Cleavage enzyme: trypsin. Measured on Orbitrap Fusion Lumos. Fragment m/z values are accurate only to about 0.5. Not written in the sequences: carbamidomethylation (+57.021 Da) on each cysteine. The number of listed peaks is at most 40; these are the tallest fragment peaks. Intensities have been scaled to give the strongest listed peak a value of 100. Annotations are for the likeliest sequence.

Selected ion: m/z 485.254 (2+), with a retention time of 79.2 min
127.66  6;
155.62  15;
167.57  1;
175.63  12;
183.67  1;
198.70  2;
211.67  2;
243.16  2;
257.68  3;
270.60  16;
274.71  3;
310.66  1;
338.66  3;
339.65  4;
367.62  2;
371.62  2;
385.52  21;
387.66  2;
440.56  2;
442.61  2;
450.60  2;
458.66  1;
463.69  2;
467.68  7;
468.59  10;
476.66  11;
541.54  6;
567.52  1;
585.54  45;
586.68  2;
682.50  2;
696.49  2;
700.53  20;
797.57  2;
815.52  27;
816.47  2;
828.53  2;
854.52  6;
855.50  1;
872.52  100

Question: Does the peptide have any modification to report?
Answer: Yes, the peptide is modified: an acetaldehyde adduct on the N-terminus.

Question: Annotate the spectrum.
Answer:
mz,ion
585.54,y5+
385.52,b3+
476.66,precursor-H2O++
586.68,y5+ isotope

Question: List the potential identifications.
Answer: (+26.02)-EDNTLPVR, fairly high, 90%